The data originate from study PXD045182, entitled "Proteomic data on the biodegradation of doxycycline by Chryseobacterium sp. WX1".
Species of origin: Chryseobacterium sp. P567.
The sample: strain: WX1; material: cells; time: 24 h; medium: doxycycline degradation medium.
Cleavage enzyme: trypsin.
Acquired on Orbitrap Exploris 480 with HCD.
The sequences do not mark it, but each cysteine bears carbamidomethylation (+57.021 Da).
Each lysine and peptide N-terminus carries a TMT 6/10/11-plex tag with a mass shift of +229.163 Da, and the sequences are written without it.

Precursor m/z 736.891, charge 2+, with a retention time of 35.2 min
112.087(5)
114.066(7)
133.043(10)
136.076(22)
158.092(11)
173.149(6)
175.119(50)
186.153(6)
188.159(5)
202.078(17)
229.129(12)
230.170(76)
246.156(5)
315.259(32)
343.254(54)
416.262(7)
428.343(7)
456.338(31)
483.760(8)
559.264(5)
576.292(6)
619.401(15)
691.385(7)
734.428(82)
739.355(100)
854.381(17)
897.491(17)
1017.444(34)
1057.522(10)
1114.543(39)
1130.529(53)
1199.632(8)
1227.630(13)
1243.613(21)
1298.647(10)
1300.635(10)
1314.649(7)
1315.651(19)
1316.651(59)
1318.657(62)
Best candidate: LLYDYCGLAR [confident]
Modified residues: only the fixed ones
Theoretical neutral mass: 1471.7696 Da
Bond coverage: 9 of 9
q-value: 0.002
Precursor neutral mass: 1471.767 Da
Assigned peaks:
739.36  y6
734.43  b4
230.17  tag ion
343.25  b1
1130.53  y9
175.12  y1
1114.54  b7
1017.44  y8
315.26  a1
456.34  b2
136.08  imm Y
897.49  b5
854.38  y7
619.40  b3
1227.63  b8
229.13  y2-NH3
158.09  y1-NH3
1057.52  b6
133.04  imm C(cam)
1199.63  a8
428.34  a2
416.26  y4
576.29  y5
112.09  imm R-NH3
246.16  y2
559.26  y5-NH3